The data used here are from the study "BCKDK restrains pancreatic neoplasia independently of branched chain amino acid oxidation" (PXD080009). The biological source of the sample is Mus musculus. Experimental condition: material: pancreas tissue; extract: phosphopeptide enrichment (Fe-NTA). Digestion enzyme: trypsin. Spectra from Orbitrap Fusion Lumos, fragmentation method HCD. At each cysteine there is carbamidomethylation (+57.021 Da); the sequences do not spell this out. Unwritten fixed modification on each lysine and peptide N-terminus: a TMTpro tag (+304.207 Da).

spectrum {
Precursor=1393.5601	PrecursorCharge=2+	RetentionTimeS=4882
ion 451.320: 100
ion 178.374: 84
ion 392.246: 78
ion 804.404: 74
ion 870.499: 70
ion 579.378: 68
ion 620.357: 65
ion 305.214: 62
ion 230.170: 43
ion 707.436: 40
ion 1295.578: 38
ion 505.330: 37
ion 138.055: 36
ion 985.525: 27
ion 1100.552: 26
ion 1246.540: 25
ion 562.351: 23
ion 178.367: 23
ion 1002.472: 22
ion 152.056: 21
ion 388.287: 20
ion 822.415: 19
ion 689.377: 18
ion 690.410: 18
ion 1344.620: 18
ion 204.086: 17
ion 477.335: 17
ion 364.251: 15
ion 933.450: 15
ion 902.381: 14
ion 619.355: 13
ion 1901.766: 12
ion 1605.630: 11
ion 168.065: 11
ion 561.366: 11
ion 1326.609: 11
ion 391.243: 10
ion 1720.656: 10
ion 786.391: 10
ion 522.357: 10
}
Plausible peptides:
* SLDS(ph)DES(ph)EDEDDDYQQK, 0.99
Monoisotopic mass: 2785.1026 Da; Error: +1.1 ppm; Intensity explained: 66%; Bonds covered: 11 of 16; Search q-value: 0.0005; Protein: 28 kDa heat- and acid-stable phosphoprotein (Pdap1, Q3UHX2); Location: 57-73; Species: Mus musculus; Neutral mass: 2785.106 Da
Matched peaks: y1 +K (451.32), y2 +Q (579.38), y3 +Q (707.44), y4 +Y (870.50), y5 +D (985.53), y6 +D (1100.55), y8 +ED (1344.62), b1 +S (392.25), b2 +L (505.33), b3 +D (620.36), b5 +S(ph)D (902.38), y2-18 (561.37), y2-17 (562.35), y3-17 (690.41), y8-18 (1326.61), y13-98 (1901.77), b4-98 (689.38), b5-98 (804.40), b6-98 (933.45), a1 (364.25), a2 (477.34), intact tag (305.21)